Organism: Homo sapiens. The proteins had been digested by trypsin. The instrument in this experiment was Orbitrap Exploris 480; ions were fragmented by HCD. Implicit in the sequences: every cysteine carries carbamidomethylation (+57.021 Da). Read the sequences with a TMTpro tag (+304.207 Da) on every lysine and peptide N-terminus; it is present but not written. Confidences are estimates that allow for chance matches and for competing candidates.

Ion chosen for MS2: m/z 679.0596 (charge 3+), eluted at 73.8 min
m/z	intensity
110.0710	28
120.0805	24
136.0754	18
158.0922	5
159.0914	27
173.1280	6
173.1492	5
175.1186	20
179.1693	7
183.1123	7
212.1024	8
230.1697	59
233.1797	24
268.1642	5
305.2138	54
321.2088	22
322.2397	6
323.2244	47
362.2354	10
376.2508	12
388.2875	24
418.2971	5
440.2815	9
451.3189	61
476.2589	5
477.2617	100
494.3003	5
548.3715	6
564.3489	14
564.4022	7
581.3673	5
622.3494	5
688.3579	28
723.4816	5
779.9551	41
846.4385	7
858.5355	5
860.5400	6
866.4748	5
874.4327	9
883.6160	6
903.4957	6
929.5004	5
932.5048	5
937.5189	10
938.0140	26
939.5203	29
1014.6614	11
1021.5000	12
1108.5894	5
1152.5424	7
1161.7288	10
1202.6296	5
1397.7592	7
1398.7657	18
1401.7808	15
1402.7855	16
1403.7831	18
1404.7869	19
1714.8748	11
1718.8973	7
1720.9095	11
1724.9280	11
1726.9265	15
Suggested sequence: GDPNWFMKK (0.99)
Elemental formula: C76[13C]21H150N16[15N]6O22S; Theoretical neutral mass: 2034.1542 Da; Matched intensity: 40%; Cleavages seen: 7 of 8; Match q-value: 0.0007; Taxon: Homo sapiens; Neutral mass: 2034.157 Da; Order not fixed by the main ion series: P3-N4
Annotation: 451.3189 y_1; 883.6160 y_2; 1014.6614 y_3; 1161.7288 y_4; 581.3673 y_4++; 779.9551 y_7++; 362.2354 b_1; 477.2617 b_2; 688.3579 b_4; 874.4327 b_5; 1021.5000 b_6; 1152.5424 b_7; 846.4385 a_5; 1108.5894 internal PNWFMK; 120.0805 imm(F); 159.0914 imm(W); 305.2138 tag ion